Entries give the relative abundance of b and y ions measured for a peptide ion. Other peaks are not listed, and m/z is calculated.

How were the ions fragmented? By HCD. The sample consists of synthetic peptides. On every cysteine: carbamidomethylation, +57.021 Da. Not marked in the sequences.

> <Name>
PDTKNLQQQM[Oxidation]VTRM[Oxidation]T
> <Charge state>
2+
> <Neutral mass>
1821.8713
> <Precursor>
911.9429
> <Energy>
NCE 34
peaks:
213.0870[1000] "b2"
267.1009[57] "y2"
314.1347[852] "b3"
423.2020[284] "y3"
442.2296[511] "b4"
524.2497[455] "y4"
556.2725[625] "b5"
623.3181[182] "y5"
634.3103[57] "y10++"
669.3566[545] "b6"
755.3793[125] "y12++"
778.8961[159] "b13++"
797.4152[375] "b7"
805.9031[284] "y13++"
863.4166[159] "y14++"
925.4738[148] "b8"
1053.5323[125] "b9"
1154.5293[307] "y9"
1200.5677[57] "b10"
1267.6133[182] "y10"
1299.6361[91] "b11"
1381.6562[273] "y11"

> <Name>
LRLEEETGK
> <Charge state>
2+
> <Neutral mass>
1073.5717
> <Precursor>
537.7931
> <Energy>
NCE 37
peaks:
147.1128[590] "y1"
204.1343[860] "y2"
270.1924[170] "b2"
305.1819[550] "y3"
321.1845[30] "b5++"
383.2765[40] "b3"
385.7058[30] "b6++"
434.2245[100] "y4"
436.2296[20] "b7++"
481.2511[40] "y8++"
512.3191[350] "b4"
563.2672[70] "y5"
641.3617[690] "b5"
692.3098[60] "y6"
770.4043[1000] "b6"
805.3938[150] "y7"
871.4520[260] "b7"
928.4734[450] "b8"

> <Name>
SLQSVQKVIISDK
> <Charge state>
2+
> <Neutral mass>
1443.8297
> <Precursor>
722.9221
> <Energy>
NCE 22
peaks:
147.1128[260] "y1"
201.1234[190] "b2"
262.1397[180] "y2"
329.1819[210] "b3"
349.1718[670] "y3"
416.2140[90] "b4"
435.7558[40] "b8++"
462.2558[340] "y4"
515.2824[80] "b5"
558.8348[150] "y10++"
575.3399[230] "y5"
622.8641[1000] "y11++"
643.3409[70] "b6"
674.4083[150] "y6"
771.4359[70] "b7"
802.5033[220] "y7"
870.5043[250] "b8"
930.5618[450] "y8"
983.5884[330] "b9"
1029.6302[150] "y9"
1096.6725[320] "b10"
1116.6624[400] "y10"
1183.7045[100] "b11"
1244.7208[90] "y11"
1298.7314[190] "b12"